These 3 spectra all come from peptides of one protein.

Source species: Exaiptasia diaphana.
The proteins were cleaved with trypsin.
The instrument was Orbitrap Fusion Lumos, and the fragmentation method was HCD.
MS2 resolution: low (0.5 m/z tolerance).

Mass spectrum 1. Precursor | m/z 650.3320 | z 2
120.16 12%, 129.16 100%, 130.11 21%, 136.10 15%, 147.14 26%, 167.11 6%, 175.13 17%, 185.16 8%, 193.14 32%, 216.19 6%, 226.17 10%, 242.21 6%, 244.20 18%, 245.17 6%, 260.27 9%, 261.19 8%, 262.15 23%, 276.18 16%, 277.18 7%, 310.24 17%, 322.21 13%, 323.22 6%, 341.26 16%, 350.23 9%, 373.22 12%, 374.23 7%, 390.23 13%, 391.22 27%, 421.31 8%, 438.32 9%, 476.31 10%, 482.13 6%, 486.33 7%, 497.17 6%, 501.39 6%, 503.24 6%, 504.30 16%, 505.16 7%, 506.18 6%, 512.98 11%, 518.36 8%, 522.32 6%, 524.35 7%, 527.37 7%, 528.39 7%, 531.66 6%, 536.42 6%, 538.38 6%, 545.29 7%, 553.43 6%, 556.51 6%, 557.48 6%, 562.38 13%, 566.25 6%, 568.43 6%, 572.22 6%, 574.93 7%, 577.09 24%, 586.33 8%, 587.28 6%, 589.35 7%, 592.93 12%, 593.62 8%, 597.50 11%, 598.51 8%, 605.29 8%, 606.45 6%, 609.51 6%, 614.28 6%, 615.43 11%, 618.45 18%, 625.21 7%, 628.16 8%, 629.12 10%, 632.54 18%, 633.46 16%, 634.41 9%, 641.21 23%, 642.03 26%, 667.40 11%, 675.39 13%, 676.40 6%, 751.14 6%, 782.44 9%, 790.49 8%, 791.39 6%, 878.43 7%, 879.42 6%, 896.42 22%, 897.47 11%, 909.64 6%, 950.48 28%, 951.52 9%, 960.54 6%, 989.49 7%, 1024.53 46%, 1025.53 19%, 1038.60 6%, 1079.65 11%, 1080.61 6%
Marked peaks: 147.14 (y1); 262.15 (y2); 391.22 (y3); 504.30 (y4); 667.40 (y5); 782.44 (y6); 896.42 (y7); 1024.53 (y8); 512.98 (y8²⁺); 276.18 (b2); 518.36 (b4); 909.64 (b7); 1038.60 (b8); 129.16 (y1-H2O); 244.20 (y2-H2O); 373.22 (y3-H2O); 486.33 (y4-H2O); 878.43 (y7-H2O); 501.39 (b4-NH3); 615.43 (b5-H2O); 641.21 (prec-H2O²⁺); 136.10 (immonium Y); 505.16 (y4+i); 897.47 (y7+i); 1025.53 (y8+i)
Peptide matches:
1. FKKNDYLEDK (0.99)

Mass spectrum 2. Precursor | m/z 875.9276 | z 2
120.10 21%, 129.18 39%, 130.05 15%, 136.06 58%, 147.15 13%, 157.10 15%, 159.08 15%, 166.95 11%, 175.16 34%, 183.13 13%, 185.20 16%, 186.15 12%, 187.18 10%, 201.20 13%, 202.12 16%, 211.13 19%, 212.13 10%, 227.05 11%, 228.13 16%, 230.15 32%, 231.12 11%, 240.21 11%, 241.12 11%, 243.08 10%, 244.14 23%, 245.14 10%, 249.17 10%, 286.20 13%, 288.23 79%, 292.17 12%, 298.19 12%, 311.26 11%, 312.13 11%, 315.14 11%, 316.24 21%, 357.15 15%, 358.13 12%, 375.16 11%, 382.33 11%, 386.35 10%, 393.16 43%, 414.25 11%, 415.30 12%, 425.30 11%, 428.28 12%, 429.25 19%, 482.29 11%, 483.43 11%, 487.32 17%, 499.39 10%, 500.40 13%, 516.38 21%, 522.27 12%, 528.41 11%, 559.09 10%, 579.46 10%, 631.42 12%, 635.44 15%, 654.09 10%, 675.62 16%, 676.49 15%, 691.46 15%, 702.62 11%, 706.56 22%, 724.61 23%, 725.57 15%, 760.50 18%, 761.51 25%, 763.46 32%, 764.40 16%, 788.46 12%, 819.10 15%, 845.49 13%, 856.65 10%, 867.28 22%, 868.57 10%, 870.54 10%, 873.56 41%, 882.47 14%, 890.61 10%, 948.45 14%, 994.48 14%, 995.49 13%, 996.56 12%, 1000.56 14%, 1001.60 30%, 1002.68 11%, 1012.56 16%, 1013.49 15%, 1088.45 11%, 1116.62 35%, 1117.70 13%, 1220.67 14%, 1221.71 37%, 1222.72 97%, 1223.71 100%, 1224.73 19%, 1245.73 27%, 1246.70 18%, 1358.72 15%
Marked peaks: 175.16 (y1); 288.23 (y2); 516.38 (y4); 631.42 (y5); 760.50 (y6); 873.56 (y7); 1001.60 (y8); 1116.62 (y9); 1245.73 (y10); 1358.72 (y11); 761.51 (y12²⁺); 819.10 (y13²⁺); 230.15 (b2); 393.16 (b3); 635.44 (b5); 157.10 (y1-H2O); 375.16 (b3-H2O); 202.12 (a2); 136.06 (immonium Y); 1002.68 (y8+i); 1117.70 (y9+i); 1246.70 (y10+i)
Peptide matches:
1. NDYLEDKIEDLDLR (0.99)

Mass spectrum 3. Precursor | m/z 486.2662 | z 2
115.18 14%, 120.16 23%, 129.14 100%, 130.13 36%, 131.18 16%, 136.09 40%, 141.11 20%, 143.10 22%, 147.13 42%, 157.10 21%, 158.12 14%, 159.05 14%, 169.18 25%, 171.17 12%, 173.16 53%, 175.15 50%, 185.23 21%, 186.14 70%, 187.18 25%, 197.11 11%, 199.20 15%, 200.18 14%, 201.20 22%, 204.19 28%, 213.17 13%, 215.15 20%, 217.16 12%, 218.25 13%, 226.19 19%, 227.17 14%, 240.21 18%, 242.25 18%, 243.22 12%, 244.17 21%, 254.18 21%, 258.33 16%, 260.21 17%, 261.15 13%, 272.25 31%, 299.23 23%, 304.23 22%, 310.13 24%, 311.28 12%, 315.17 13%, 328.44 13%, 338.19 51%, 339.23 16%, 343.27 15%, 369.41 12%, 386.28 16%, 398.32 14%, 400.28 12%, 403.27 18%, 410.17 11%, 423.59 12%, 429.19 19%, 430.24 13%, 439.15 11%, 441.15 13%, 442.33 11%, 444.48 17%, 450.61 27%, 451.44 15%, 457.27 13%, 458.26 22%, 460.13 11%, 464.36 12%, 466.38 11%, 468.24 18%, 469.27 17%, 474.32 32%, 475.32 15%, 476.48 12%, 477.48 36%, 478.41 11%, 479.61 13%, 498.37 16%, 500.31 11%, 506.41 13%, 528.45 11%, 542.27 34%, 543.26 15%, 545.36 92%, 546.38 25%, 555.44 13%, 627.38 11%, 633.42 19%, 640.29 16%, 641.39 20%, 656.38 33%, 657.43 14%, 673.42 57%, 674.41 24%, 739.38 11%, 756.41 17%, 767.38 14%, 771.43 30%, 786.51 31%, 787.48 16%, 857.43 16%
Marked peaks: 175.15 (y1); 304.23 (y2); 403.27 (y3); 474.32 (y4); 545.36 (y5); 673.42 (y6); 786.51 (y7); 186.14 (b2); 299.23 (b3); 498.37 (b5); 386.28 (y3-NH3); 169.18 (b2-NH3); 477.48 (prec-H2O²⁺); 546.38 (y5+i); 674.41 (y6+i); 787.48 (y7+i)
Peptide matches:
1. ANLQAAVER (0.99)

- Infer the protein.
  Tropomyosin (A0A913X382).

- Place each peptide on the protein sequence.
  ANLQAAVER (132-140), FKKNDYLEDK (173-182), NDYLEDKIEDLDLR (176-189).

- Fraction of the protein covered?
  Covered residues: 26/244 (11%).